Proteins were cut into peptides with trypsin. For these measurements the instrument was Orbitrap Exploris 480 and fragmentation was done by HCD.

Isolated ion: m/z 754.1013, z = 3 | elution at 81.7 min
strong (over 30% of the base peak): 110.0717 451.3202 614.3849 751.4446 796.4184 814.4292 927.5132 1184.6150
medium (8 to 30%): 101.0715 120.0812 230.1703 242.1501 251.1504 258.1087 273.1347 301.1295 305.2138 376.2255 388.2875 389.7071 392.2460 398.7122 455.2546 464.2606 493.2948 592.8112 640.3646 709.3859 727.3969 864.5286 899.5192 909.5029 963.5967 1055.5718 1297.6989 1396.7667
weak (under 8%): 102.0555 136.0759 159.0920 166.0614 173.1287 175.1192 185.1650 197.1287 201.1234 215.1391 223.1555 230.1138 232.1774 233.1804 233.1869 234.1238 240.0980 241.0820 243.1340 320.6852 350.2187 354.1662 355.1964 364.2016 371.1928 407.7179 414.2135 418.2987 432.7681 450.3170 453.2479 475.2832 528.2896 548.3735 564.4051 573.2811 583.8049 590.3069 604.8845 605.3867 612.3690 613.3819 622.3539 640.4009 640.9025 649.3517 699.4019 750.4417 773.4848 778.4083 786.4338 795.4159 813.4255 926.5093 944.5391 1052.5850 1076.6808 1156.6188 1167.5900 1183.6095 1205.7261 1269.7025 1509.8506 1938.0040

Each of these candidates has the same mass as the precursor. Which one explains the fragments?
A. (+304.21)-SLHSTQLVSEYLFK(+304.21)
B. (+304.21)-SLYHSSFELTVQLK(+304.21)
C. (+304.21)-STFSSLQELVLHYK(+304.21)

Best fit: C

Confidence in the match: 99%
Labelled peaks: y_1 (451.3202), y_2 (614.3849), y_3 (751.4446), y_3++ (376.2255), y_4 (864.5286), y_4++ (432.7681), y_5 (963.5967), y_6 (1076.6808), y_7 (1205.7261), b_1 (392.2460), b_2 (493.2948), b_3 (640.3646), b_4 (727.3969), b_5 (814.4292), b_6 (927.5132), b_7 (1055.5718), b_8 (1184.6150), b_9 (1297.6989), b_10 (1396.7667), b_11 (1509.8506), y_13-NH3++ (926.5093), b_2-H2O (475.2832), b_3-H2O (622.3539), b_4-H2O (709.3859), b_5-H2O (796.4184), b_6-H2O (909.5029), b_8-NH3 (1167.5900), a_3 (612.3690), a_4 (699.4019), a_5 (786.4338), a_6 (899.5192), a_8 (1156.6188), a_9 (1269.7025), internal SL-CO (173.1287), internal SL (201.1234), internal EL-CO (215.1391), internal LH-CO (223.1555), internal QE-CO (230.1138), internal QE-H2O (240.0980), internal LQ (242.1501), internal EL (243.1340), internal LH (251.1504), internal QE (258.1087), internal HY-CO (273.1347), internal HY (301.1295), internal VLH (350.2187), internal LQE (371.1928), internal LHY (414.2135), imm. Q (101.0715), imm. E (102.0555), imm. H (110.0717), imm. F (120.0812), imm. Y (136.0759), intact tag (305.2138)